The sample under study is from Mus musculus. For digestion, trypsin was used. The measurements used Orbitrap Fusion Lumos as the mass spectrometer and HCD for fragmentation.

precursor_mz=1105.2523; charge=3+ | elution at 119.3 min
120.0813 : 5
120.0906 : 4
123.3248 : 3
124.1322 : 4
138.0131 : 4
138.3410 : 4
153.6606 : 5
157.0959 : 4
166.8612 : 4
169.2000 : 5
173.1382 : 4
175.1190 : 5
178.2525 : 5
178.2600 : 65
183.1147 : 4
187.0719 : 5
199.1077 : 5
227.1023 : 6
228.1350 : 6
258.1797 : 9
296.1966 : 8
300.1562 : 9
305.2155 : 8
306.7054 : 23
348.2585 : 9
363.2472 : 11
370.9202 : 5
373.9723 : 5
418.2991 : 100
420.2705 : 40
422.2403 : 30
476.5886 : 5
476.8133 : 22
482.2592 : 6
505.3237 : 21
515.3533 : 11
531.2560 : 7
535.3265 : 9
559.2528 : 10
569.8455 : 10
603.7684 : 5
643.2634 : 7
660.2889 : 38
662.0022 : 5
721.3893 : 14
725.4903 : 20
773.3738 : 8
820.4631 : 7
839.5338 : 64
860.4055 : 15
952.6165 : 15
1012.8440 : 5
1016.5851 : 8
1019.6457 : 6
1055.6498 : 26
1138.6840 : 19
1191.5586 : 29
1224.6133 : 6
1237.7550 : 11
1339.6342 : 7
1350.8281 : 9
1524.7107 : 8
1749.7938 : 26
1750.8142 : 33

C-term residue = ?
R = arginine.

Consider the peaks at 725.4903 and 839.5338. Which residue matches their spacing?
Gap: 114.0435 | Match: asparagine (N) | Residue mass: 114.0429

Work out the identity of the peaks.
418.2991 (b1); 839.5338 (b5); 660.2889 (y5); 422.2403 (int(PPLN)); 1191.5586 (y10); 1749.7938 (y15); 725.4903 (b4); 1138.6840 (b8); 952.6165 (b6); 860.4055 (y7); 1237.7550 (b9); 515.3533 (b2); 559.2528 (int(PEANF)); 535.3265 (int(PPLNI)); 1350.8281 (b10); 300.1562 (int(IGE)); 305.2155 (intact tag); 773.3738 (y6); 643.2634 (y5-NH3); 228.1350 (int(LN)); 227.1023 (int(PE)); 175.1190 (y1); 199.1077 (int(PE-CO)); 120.0813 (Imm-F); 187.0719 (int(GE))

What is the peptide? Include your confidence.
[+304.2071]-LPPLNIGEVLTLPEANFPSFSLPNC[+57.0215]NR
Confidence in the match: probable

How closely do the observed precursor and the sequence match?
Calculated m/z: 1105.2573; error: -4.5 ppm.

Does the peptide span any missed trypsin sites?
No missed cleavages.

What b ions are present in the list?
b1, b2, b4, b5, b6, b8, b9 and b10.